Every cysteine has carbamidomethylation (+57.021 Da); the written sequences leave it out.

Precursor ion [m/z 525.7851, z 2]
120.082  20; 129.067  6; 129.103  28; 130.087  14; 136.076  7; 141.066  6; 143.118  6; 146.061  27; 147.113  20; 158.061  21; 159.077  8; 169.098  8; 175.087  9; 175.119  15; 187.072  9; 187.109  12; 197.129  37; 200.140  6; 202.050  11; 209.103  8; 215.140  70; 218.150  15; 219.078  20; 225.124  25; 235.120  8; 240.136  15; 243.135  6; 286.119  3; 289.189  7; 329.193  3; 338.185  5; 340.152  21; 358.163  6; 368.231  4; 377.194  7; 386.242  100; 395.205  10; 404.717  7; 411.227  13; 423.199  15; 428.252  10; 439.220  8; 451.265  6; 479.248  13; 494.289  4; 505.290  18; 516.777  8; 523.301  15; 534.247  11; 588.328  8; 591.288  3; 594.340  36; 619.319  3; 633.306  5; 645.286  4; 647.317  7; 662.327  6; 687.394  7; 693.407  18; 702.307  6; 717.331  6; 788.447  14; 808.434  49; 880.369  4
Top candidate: ELDVAHPAAK [confident]
PTMs: none; Formula: C46H75N13O15; Explained intensity: 58%; Backbone bonds with an ion: 8 of 9; Residues the ladder does not order: E1-L2
Interpreted peaks: 129.103: y1-H2O, 130.087: y1-NH3, 147.113: y1, 169.098: int PA, 200.140: y2-H2O, 209.103: int AH, 215.140: a2, 218.150: y2, 225.124: b2-H2O, 235.120: int HP, 240.136: int PAA, 243.135: b2, 289.189: y3, 340.152: b3-H2O, 358.163: b3, 368.231: y4-H2O, 377.194: int AHPA, 386.242: y4, 404.717: y8^2, 423.199: int DVAH, 439.220: b4-H2O, 516.777: prec-H2O^2, 523.301: y5, 594.340: y6, 647.317: b6-H2O, 693.407: y7, 808.434: y8

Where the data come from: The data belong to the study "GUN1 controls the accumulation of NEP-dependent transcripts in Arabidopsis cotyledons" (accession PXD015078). The specimen is from Arabidopsis thaliana. Conditions of this sample: strain: Col-0; genotype: wild type; material: seedlings (cotyledons); treatment: lincomycin; time: 6 days after sowing; extract: soluble protein fraction. The protein sample was treated with trypsin for digestion. Data acquired on Q Exactive.